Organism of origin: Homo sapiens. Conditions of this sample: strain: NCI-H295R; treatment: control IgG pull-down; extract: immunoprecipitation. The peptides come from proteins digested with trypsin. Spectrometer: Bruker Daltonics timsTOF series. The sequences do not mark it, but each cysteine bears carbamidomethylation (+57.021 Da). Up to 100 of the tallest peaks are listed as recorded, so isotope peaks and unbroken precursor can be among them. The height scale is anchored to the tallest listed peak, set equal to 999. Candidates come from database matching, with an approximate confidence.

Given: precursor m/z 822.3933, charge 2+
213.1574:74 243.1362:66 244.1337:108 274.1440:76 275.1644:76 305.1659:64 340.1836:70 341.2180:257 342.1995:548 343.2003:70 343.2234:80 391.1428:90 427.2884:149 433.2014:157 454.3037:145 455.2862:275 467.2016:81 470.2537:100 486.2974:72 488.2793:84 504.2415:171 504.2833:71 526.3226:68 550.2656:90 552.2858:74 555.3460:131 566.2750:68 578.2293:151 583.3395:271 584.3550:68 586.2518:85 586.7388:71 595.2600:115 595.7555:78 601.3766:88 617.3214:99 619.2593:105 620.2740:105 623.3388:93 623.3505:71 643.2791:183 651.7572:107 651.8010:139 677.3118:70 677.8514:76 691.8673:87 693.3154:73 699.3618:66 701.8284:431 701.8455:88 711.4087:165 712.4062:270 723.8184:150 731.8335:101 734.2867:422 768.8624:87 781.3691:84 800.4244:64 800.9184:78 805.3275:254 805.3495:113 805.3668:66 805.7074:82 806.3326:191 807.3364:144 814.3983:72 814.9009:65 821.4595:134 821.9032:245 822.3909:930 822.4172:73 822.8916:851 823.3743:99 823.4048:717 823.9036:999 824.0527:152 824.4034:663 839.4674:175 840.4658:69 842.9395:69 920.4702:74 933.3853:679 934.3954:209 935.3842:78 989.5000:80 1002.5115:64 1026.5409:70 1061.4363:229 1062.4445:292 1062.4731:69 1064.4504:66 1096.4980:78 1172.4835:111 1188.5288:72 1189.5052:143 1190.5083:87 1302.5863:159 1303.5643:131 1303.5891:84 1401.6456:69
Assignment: IQ[Deamidated]VLQQQADDAEER [almost certain]
Modifications: deamidation on Q2; Calculated mass: 1642.7798 Da; Matched intensity: 48%; Order taken from the database: I1-Q2, E12-R14
Annotation: 822.3909 -> p^2+; 822.8916 -> p^2+ iso1; 933.3853 -> y8; 342.1995 -> b3; 734.2867 -> y6; 1062.4445 -> y9 iso1; 455.2862 -> b4; 583.3395 -> b5; 341.2180 -> internal-VLQ; 805.3275 -> y7; 1061.4363 -> y9; 934.3954 -> y8 iso1; 643.2791 -> y11-NH3^2+; 839.4674 -> b7; 504.2415 -> y4; 711.4087 -> b6; 1302.5863 -> y11; 433.2014 -> y3; 427.2884 -> a4; 1189.5052 -> y10; 651.8010 -> y11^2+; 555.3460 -> a5; 595.2600 -> y10^2+; 1172.4835 -> y10-NH3; 619.2593 -> y5; 1190.5083 -> y10 iso1; 586.2518 -> y10-H2O^2+; 1303.5891 -> y11 iso1; 467.2016 -> y8^2+; 213.1574 -> internal-VL; 586.7388 -> y10-NH3^2+; 343.2003 -> b3 iso1; 840.4658 -> b7 iso1; 1401.6456 -> y12; 243.1362 -> b2